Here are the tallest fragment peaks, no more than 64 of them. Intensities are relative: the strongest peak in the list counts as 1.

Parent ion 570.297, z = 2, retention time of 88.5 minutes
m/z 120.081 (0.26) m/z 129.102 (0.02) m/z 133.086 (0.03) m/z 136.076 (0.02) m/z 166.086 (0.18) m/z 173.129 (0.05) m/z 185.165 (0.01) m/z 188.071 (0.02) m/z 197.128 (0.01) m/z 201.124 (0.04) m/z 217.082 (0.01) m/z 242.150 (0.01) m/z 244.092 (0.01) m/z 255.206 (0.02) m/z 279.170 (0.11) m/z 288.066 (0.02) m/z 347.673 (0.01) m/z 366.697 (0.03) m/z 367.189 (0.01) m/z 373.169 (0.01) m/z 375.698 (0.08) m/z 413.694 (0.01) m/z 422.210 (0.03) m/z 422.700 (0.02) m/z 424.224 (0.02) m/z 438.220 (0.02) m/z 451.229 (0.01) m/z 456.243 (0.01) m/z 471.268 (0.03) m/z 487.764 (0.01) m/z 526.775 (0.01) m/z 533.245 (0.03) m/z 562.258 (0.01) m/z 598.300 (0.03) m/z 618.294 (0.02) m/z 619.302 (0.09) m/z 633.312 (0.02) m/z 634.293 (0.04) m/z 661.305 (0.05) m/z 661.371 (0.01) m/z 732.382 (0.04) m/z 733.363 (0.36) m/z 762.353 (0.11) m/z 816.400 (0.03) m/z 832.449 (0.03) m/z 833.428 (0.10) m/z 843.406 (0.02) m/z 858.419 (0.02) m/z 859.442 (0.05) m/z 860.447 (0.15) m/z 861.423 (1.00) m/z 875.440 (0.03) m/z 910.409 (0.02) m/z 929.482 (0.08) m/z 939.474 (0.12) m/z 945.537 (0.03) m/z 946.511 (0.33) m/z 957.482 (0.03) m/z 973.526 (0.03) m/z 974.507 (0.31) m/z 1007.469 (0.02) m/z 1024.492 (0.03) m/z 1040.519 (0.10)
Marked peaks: 166.086 y1+ +F | 279.170 y2+ +L | 939.474 y7+ | 1040.519 y8+ +T | 201.124 b2+ +VT | 471.268 b4+ +NR | 733.363 b6+ +FD | 367.189 b6++ | 861.423 b7+ +Q | 974.507 b8+ +L | 843.406 b7-H2O+ | 422.210 b7-H2O++ | 422.700 b7-NH3++ | 957.482 b8-NH3+ | 173.129 a2+ | 833.428 a7+ | 946.511 a8+ | 242.150 internal-QL | 244.092 internal-DQ | 533.245 internal-NRFD | 120.081 Imm-F
Top candidate: VTNRFDQLF - 99%
Mods: none; Molecular formula: C52H78N14O15; Calculated mass: 1138.5771 Da; Backbone bonds with an ion: 6 of 8; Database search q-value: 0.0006; Source protein: SERPINE1 mRNA-binding protein 1 (SERBP1, Q8NC51); Protein positions: 13-21; Organism: Homo sapiens; Residues the ladder does not order: N3-R4, F5-D6

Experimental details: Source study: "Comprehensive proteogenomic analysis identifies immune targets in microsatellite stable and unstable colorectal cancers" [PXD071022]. The sample material stems from Homo sapiens. Sample details: material: primary tumor tissue (sigmoid colon); clinical group: colon adenocarcinoma; extract: HLA class I peptides (W6/32 immunoprecipitation). Measurement was carried out with no protease digestion. MS instrument: Orbitrap Ascend.